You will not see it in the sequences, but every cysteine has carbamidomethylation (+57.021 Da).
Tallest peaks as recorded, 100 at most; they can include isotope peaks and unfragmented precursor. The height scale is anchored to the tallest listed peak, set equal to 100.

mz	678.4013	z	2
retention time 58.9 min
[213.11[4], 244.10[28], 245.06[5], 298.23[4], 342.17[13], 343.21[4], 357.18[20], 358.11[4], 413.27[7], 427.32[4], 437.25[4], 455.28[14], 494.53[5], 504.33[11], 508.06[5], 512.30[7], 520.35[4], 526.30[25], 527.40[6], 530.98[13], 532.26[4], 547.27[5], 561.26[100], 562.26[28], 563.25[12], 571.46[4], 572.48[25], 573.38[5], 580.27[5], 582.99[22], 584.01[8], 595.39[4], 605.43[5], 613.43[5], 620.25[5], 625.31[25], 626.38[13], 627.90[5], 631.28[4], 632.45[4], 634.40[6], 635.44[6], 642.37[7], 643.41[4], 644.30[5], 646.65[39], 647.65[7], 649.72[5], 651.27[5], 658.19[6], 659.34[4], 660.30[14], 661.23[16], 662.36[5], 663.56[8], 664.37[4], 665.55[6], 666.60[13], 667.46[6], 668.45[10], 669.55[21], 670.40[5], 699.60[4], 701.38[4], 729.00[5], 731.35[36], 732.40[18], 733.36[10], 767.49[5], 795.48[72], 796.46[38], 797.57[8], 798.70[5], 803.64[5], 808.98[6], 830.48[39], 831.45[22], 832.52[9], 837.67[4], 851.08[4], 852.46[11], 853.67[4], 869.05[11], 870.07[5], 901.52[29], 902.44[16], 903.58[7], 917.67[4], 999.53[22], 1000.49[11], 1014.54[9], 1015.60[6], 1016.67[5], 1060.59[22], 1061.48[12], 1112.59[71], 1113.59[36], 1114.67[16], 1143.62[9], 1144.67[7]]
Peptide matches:
1) VIEIAVK[Acetyl]GM[Oxidation]LPK | almost certain, 99%
PTMs: acetylation on K7 and oxidation on M9 | Elemental formula: C62H110N14O17S | Theoretical neutral mass: 1354.7894 Da | Cleavages seen: 9 of 11 | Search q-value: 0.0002 | Residues the ladder does not order: V1-I2, P11-K12
Assignments: y5 561.26 | b7 795.48 | b10 1112.59 | y7 830.48 | b7 iso1 796.46 | b10 iso1 1113.59 | y6 731.35 | y8 901.52 | y2 244.10 | y5 iso1 562.26 | b5 526.30 | b6 625.31 | y10^2 572.48 | b9 999.53 | y7 iso1 831.45 | prec-H2O^2 669.55 | y3 357.18 | y6 iso1 732.40 | y8 iso1 902.44 | b4 455.28 | b6 iso1 626.38 | b3 342.17 | y4 504.33 | b9 iso1 1000.49 | b8 852.46 | y9 1014.54 | y10 1143.62 | y10 iso1 1144.67 | y9 iso1 1015.60 | b5 iso1 527.40 | a7 767.49 | a4 427.32 | b4-H2O 437.25 | y3 iso1 358.11 | b2 213.11

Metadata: Proteins were proteolysed with trypsin. Spectra were acquired by CID fragmentation; the instrument was LTQ Orbitrap Elite. Expect fragment mass errors of up to 0.5 m/z.